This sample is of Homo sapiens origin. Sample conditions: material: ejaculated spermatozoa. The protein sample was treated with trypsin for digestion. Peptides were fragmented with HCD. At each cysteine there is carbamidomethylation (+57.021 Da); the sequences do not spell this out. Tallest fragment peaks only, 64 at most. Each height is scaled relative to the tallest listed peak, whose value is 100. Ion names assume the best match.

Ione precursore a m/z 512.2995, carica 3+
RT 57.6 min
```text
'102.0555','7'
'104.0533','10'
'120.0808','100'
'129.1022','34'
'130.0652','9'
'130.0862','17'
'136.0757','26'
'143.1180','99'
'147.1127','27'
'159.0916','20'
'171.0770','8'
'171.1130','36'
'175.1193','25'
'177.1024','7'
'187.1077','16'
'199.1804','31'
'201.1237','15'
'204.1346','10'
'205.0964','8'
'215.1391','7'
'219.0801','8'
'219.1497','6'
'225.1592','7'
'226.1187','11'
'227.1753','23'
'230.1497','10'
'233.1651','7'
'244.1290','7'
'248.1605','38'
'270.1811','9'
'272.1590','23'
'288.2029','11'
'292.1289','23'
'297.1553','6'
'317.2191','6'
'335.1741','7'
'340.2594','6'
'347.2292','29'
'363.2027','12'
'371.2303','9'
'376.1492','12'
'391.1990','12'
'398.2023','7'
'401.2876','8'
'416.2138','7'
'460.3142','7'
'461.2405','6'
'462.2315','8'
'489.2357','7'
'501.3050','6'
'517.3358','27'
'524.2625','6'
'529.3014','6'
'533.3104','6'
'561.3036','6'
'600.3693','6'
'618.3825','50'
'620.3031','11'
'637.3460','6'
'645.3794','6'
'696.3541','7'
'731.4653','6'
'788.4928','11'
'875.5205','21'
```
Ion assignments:
120.08  Imm-F
129.10  y1-H2O
130.09  y1-NH3
143.12  a2
147.11  y1
171.11  b2
177.10  internal-GF-CO
187.11  internal-VS
201.12  internal-VT
205.10  internal-GF
215.14  internal-IT
226.12  internal-VSG-H2O
230.15  y2-H2O
244.13  internal-VSG
248.16  y2
270.18  b3
272.16  internal-GIT
292.13  internal-SGF
347.23  y3
371.23  internal-TGIV
391.20  internal-VSGF
460.31  y4
517.34  y5
533.31  a6
561.30  b6
600.37  y6-H2O
618.38  y6
731.47  y7
788.49  y8
875.52  y9
Top hit: GLVSGFVSGITGIVTK
Posterior probability: 0.99
Elemental formula: C70H119N17O21
Theoretical neutral mass: 1533.8766 Da
Precursor mass error: +0.0 ppm
Matched intensity: 66%
Bonds covered: 12 of 15
From protein: Intermembrane lipid transfer protein VPS13A (VPS13A, Q96RL7)
Residues: 2966-2981
Species: Homo sapiens
Measured neutral mass: 1533.877 Da